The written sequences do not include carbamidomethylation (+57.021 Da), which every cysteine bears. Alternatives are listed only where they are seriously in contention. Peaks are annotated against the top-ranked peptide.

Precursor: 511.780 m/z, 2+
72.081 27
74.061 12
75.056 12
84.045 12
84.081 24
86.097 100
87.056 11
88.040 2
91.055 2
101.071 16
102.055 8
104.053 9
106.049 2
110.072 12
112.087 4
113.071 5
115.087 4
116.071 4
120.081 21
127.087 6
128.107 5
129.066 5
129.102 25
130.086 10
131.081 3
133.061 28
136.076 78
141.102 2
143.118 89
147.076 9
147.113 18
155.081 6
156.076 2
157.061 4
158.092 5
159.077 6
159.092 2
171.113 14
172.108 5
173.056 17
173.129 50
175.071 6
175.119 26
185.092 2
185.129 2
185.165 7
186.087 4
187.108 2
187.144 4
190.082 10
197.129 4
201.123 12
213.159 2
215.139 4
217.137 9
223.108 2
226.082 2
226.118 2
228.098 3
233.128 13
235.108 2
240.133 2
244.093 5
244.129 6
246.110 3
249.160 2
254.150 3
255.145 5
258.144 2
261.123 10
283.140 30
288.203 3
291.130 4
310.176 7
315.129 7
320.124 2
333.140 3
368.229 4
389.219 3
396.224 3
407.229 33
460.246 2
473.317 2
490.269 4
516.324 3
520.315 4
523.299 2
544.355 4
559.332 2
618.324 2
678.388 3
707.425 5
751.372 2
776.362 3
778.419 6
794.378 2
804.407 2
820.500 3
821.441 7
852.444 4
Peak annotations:
y(1)	147.113
y(2)	310.176
y(3)	407.229
y(4)	520.315
y(6)	678.388
y(8)	852.444
b(2)	171.113
b(3)	258.144
y(1)-H2O	129.102
y(1)-NH3	130.086
y(3)-H2O	389.219
b(3)-H2O	240.133
a(2)	143.118
internal-SSA-H2O	228.098
internal-SSA	246.110
internal-SSSA	333.140
imm. K-NH3	84.081
imm. L/I	86.097
imm. Y	136.076
Likeliest peptide: GISSSALPYK
Confidence in the match: likely, 80%
Alternative assignments: GISSSAIPYK [long shot, 20%]

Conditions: Proteins were proteolysed with trypsin. Frag. method: HCD.